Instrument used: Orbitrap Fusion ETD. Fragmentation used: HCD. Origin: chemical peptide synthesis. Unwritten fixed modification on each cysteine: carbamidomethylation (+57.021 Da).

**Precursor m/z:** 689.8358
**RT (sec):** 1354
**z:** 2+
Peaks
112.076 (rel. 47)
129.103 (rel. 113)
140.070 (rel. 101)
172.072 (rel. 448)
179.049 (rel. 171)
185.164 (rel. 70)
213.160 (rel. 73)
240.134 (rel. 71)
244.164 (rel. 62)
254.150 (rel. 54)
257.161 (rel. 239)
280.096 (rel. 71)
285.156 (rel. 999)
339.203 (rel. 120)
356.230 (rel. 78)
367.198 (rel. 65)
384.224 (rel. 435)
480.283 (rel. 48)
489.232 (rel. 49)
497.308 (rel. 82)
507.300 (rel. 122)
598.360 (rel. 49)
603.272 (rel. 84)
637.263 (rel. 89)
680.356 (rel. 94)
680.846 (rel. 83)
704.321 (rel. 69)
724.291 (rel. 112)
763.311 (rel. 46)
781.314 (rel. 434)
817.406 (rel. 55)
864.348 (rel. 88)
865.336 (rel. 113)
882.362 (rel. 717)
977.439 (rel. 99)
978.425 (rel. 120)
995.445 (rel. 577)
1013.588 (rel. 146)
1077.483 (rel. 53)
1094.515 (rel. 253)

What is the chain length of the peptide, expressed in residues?
13 residues in total.

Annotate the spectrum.
179.049 → y1 +C
280.096 → y2 +T
637.263 → y5 +KDN
724.291 → y6 +S
781.314 → y7 +G
882.362 → y8 +T
995.445 → y9 +I
1094.515 → y10 +V
172.072 → b2 +GN
285.156 → b3 +I
384.224 → b4 +V
497.308 → b5 +I
598.360 → b6 +T
763.311 → y7-H2O
864.348 → y8-H2O
865.336 → y8-NH3
977.439 → y9-H2O
978.425 → y9-NH3
1077.483 → y10-NH3
367.198 → b4-NH3
480.283 → b5-NH3
257.161 → a3
356.230 → a4
185.164 → internal IV-CO
213.160 → internal IV

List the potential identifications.
GNIVITGSKDNTC
Match probability: 99%
Next best: none

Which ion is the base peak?
That's b3 at m/z 285.156, in other words the first 3 residues (GNI), charge 1+.

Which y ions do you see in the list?
y1, y2, y5, y6, y7, y8, y9 and y10.

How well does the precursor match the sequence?
+0.9 ppm, based on a calculated m/z of 689.8352.